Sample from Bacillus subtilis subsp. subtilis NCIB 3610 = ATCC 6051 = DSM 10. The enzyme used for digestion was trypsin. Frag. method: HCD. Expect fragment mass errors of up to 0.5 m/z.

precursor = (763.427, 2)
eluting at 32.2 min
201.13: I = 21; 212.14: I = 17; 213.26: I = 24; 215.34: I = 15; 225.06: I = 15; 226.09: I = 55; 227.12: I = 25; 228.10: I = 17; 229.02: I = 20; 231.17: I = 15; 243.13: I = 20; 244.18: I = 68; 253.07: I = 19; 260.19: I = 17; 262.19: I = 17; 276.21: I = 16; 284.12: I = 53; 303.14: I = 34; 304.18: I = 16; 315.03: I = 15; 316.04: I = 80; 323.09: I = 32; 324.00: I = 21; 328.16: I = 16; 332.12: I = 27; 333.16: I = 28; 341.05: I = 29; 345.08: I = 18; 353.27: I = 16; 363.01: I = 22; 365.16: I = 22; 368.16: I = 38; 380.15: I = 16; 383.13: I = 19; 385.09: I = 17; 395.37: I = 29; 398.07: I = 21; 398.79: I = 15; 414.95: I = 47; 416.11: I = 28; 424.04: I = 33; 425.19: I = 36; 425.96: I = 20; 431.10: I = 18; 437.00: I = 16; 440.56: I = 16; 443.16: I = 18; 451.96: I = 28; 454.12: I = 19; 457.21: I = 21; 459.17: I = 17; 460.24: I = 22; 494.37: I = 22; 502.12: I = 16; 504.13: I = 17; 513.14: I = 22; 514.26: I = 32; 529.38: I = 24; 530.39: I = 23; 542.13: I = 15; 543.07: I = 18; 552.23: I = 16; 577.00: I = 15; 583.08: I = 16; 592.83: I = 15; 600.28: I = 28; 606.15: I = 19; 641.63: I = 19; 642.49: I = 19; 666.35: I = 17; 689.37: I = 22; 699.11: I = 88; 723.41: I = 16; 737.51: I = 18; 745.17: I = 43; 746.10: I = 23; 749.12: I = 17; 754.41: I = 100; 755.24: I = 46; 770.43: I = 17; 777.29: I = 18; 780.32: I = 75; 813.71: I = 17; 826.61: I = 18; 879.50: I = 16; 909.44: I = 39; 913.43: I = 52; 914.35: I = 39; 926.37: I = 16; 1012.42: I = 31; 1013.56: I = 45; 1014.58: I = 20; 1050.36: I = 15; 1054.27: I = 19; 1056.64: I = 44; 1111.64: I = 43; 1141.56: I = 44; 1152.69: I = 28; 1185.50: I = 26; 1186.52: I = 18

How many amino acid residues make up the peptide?
Residues: 14.

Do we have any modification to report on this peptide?
No.

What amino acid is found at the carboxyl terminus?
Arginine, symbol R.

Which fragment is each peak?
754.41 -> parent-H2O++, 699.11 -> y13++, 244.18 -> b2, 226.09 -> b2-H2O, 1013.56 -> y10, 1141.56 -> b11, 909.44 -> b8-NH3, 600.28 -> y6, 1014.58 -> y10 M+1

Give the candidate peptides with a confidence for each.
{"ENIRVNSISAGPIR": "99%"}

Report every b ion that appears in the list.
b2 and b11.